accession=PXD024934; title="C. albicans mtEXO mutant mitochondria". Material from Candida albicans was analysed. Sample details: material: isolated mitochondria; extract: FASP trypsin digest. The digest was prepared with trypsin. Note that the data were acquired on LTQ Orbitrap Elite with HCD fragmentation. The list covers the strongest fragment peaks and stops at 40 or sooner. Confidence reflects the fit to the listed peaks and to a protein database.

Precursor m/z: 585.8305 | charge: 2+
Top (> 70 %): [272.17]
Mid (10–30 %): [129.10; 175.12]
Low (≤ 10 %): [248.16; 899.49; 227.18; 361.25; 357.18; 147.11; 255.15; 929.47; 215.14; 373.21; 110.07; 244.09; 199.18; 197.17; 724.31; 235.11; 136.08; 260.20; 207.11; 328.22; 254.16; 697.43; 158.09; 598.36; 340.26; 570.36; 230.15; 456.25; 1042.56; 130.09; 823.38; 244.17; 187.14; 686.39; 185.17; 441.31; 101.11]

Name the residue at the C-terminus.
R, that is, arginine.

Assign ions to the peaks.
272.17 y2
175.12 y1
899.49 b8
357.18 internal INE
255.15 y2-17
929.47 y8
244.09 internal NE
254.16 y2-18
697.43 b6
158.09 y1-17
598.36 b5
570.36 a5
456.25 internal NELV
1042.56 y9
686.39 y6
101.11 a1

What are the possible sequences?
{"KINELVSDPR": 0.99}

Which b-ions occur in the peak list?
b5, b6 and b8.